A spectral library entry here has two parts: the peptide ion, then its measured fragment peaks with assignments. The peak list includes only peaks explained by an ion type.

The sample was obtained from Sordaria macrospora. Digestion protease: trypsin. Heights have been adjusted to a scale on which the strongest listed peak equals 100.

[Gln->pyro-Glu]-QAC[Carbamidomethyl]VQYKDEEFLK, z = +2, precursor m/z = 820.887
120.08 27 imm(F)
129.10 27 y1-H2O
130.09 21 y1-NH3
133.04 16 imm(C(cam))
147.11 36 y1
260.20 20 y2
315.11 6 a3
343.11 100 b3
374.12 5 int DEE
388.16 7 int C[Carbamidomethyl]VQ
407.27 15 y3
414.18 22 a4
442.17 35 b4
459.20 5 int AC[Carbamidomethyl]VQ
536.31 9 y4
570.23 13 b5
591.29 10 y9-H2O^2
591.79 8 y9-NH3^2
600.30 7 y9^2
729.85 6 y11^2
733.30 21 b6
762.36 12 y6-H2O
780.37 28 y6
908.47 38 y7
976.42 15 b8
1071.53 64 y8
1105.46 14 b9
1181.58 8 y9-H2O
1182.57 22 y9-NH3
1199.59 29 y9
1234.51 32 b10
1298.66 7 y10
1381.57 8 b11
1494.66 5 b12
Chance of being right: 99%

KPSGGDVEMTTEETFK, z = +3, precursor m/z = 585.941
129.10 45 y1-H2O
130.09 10 y1-NH3
147.11 18 y1
185.09 9 int PS
203.10 4 int TT
226.15 9 b2
231.10 7 int TE
233.09 4 int MT
294.18 13 y2
395.23 15 y3
414.16 9 int PSGGD
506.26 6 y4-H2O
542.26 48 b6
613.33 9 a7
641.32 57 b7
653.31 30 y5
742.37 5 a8
752.35 10 b8-H2O
754.36 59 y6
770.37 100 b8
855.41 76 y7
901.41 25 b9
968.44 13 y8-H2O
986.45 33 y8
1097.48 6 y9-H2O
Chance of being right: 99%

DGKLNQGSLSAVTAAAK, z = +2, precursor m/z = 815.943
129.10 63 y1-H2O
130.09 7 y1-NH3
147.11 17 y1
186.12 9 int GK
200.14 3 y2-H2O
218.15 24 y2
244.13 4 int TAA
283.14 30 b3-H2O
289.19 18 y3
301.15 26 b3
360.22 17 y4
396.22 32 b4-H2O
414.23 47 b4
461.27 31 y5
511.25 7 b5-NH3
527.27 3 b11-H2O^2
528.28 19 b5
536.28 3 b11^2
560.34 12 y6
627.33 7 b13-H2O^2
631.38 12 y7
636.33 3 b13^2
639.31 11 b6-NH3
656.34 13 b6
662.85 3 b14-H2O^2
707.38 2 b15^2
713.36 3 b7
718.41 27 y8
729.92 12 y15^2
758.43 20 y16^2
806.94 13 precursor-H2O^2
807.43 29 precursor-NH3^2
831.49 16 y9
895.47 2 b9-H2O
896.45 3 b9-NH3
918.52 21 y10
957.54 3 y11-H2O
975.54 100 y11
1000.51 4 b10
1071.54 10 b11
1085.60 3 y12-H2O
1086.58 16 y12-NH3
1103.60 38 y12
1170.61 10 b12
1200.63 6 y13-NH3
1217.65 84 y13
1313.69 3 y14-NH3
1330.73 45 y14
1413.73 5 b15
1484.76 3 b16
Chance of being right: 99%

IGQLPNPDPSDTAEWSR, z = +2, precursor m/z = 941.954
171.11 5 b2
175.12 3 y1
184.11 4 int PN-CO
212.10 25 int PN
213.09 2 int PD
214.16 3 int QL-CO
242.15 2 int QL
262.15 3 y2
271.18 6 a3
299.17 82 b3
325.19 3 int LPN
384.26 11 a4
396.23 2 int GQLP
412.25 14 b4
424.18 11 int PNPD
448.23 7 y3
524.74 2 y9^2
577.27 2 y4
595.35 1 a6
606.32 3 b6-NH3
623.35 5 b6
630.78 4 y11^2
631.28 7 y5-NH3
648.31 3 y5
736.33 4 y13^2
749.36 16 y6
835.42 1 b8
864.38 2 y7
951.42 2 y8
1030.46 1 y9-H2O
1031.45 3 y9-NH3
1048.47 100 y9
1163.49 4 y10
1260.55 42 y11
1357.56 1 y12-NH3
1374.58 3 y12
1454.62 3 y13-NH3
1471.65 35 y13
Chance of being right: 99%

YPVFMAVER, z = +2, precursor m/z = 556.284
120.08 4 imm(F)
136.08 32 imm(Y)
158.09 1 y1-NH3
169.13 37 int PV-CO
175.12 12 y1
197.13 21 int PV
219.15 3 int VF-CO
233.13 20 a2
247.14 2 int VF
261.12 22 b2
279.12 1 int FM
287.13 2 y2-NH3
304.16 2 y2
342.18 2 b3-H2O
344.20 9 int PVF
350.15 2 int FMA
360.19 5 b3
403.23 4 y3
449.22 2 int VFMA
474.27 18 y4
479.26 3 a4
507.26 3 b4
605.31 31 y5
735.36 1 y6-NH3
752.38 100 y6
851.44 50 y7
948.50 30 y8
Chance of being right: 99%

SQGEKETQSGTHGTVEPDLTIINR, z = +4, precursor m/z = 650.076
186.09 2 int QG
187.14 15 int LT-CO
197.13 1 int LT-H2O
199.07 3 b2-NH3
213.09 28 int PD
215.14 8 int LT
216.10 17 b2
255.11 2 b3-H2O
272.13 10 y2-NH3
273.12 3 b3
289.16 14 y2
326.17 4 int VEP
385.22 3 y3-NH3
402.16 3 b4
402.25 96 y3
427.22 2 int TVEP
462.27 3 y8-H2O^2
471.27 4 y8^2
515.33 77 y4
616.38 100 y5
626.78 2 b12-H2O^2
659.29 3 b6
714.82 8 b14^2
729.46 24 y6
820.37 3 b16-NH3^2
826.48 2 y7-H2O
844.48 14 y7
923.53 4 y8-H2O
941.54 5 y8
1032.98 3 b20-H2O^2
1509.68 8 b15-H2O
1527.70 10 b15
1656.74 77 b16
1850.80 10 b18-H2O
1868.82 78 b18
Chance of being right: 98%